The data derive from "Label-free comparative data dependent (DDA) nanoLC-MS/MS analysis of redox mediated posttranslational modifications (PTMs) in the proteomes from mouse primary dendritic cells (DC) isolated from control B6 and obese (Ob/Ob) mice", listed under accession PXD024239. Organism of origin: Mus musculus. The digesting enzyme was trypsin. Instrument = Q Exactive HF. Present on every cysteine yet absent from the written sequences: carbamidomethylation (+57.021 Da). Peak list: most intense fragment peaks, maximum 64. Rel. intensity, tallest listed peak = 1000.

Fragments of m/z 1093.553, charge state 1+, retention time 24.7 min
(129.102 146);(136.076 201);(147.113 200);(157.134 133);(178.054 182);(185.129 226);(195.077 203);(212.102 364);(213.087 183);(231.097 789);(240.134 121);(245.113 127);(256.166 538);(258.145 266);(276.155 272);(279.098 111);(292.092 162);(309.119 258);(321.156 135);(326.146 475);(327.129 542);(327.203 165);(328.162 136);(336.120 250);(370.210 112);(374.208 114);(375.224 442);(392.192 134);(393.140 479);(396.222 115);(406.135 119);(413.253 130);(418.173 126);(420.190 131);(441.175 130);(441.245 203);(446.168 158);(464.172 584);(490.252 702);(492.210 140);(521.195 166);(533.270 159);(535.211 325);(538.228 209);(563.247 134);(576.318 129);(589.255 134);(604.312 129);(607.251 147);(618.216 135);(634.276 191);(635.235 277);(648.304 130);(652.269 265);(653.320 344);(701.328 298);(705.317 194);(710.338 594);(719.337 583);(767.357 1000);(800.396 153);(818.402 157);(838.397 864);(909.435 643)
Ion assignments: 129.102 = y1-H2O, 136.076 = immonium Y, 147.113 = y1, 157.134 = a2, 185.129 = b2, 256.166 = b3, 258.145 = y2-H2O, 276.155 = y2, 279.098 = int(YD), 327.203 = b4, 336.120 = int(GYD), 375.224 = y3, 393.140 = int(GGYD), 413.253 = a6, 441.245 = b6, 490.252 = y4, 576.318 = a7, 604.312 = b7, 653.320 = y5, 701.328 = b8-H2O, 710.338 = y6, 719.337 = b8, 767.357 = y7, 800.396 = b9-H2O, 818.402 = b9, 838.397 = y8, 909.435 = y9
Candidate sequences:
1. ALAAGGYDVEK (secure, 99%)
Modified residues: none
Formula: C48H76N12O17
Theoretical neutral mass: 1092.5451 Da
Share of listed intensity explained: 54%
Backbone bonds with an ion: 9 of 10
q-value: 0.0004